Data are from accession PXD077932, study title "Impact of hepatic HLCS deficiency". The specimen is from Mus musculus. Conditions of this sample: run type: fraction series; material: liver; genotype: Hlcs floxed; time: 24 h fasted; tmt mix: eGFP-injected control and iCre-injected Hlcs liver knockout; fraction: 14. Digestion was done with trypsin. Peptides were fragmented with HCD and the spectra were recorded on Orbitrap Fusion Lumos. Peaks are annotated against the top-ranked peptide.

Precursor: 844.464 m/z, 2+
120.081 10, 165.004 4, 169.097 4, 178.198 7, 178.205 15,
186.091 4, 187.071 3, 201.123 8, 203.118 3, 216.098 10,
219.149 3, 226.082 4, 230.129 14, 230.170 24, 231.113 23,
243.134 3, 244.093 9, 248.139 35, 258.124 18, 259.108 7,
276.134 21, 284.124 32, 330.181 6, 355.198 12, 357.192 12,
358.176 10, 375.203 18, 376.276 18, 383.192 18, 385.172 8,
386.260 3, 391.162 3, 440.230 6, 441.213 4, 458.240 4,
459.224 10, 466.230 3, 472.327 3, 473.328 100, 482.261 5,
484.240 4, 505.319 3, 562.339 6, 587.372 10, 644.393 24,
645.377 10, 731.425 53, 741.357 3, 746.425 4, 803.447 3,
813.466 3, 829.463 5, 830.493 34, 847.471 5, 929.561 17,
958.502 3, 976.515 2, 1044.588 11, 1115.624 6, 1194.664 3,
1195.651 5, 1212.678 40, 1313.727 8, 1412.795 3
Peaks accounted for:
- immonium F, 120.081
- internal-PA, 169.097
- internal-AD, 187.071
- internal-VT, 201.123
- tag ion, 230.170
- a2, 248.139
- b2-H2O, 258.124
- b2-NH3, 259.108
- b2, 276.134
- internal-PAD, 284.124
- b3-H2O, 357.192
- b3-NH3, 358.176
- b3, 375.203
- y1, 376.276
- internal-PADV, 383.192
- internal-TPAD, 385.172
- b4-H2O, 458.240
- b4-NH3, 459.224
- y2, 473.328
- internal-PADVV, 482.261
- y3, 587.372
- y4, 644.393
- y5, 731.425
- b7-H2O, 741.357
- y6-NH3, 813.466
- y6, 830.493
- y7, 929.561
- y8, 1044.588
- y9, 1115.624
- y10-H2O, 1194.664
- y10-NH3, 1195.651
- y10, 1212.678
- y11, 1313.727
- y12, 1412.795
Candidates:
#1 QFVTPADVVSGNPK[+229.1629] (99%)
Modifications: a TMT 6/10/11-plex tag on K14
Calculated monoisotopic mass: 1686.9144 Da
Intensity explained: 76%
Backbone bonds with an ion: 12 of 13
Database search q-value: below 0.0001
Neutral mass: 1686.913 Da